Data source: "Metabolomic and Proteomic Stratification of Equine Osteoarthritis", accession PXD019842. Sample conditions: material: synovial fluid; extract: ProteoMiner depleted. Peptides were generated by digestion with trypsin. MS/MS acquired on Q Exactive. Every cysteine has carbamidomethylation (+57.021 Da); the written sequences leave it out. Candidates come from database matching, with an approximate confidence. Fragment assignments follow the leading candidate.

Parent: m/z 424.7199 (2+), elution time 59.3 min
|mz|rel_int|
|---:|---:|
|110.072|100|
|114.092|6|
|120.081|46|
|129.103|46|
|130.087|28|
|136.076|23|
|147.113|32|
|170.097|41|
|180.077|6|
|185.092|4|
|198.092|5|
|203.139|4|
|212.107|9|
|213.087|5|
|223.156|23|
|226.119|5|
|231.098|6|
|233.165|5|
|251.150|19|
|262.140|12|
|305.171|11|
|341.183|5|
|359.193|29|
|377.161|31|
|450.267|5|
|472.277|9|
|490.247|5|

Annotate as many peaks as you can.
147.11	y1
262.14	y2
377.16	y3
490.25	y4
359.19	b3
472.28	b4
129.10	y1-H2O
130.09	y1-NH3

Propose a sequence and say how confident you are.
RMALDDK
Confidence in the match: 95%
Could also be: none close

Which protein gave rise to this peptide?
RAD51 associated protein 1 (RAD51AP1, F6QUM7), residues 70 to 76.

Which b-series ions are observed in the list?
b3 and b4.

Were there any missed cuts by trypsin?
1 skipped, after R1.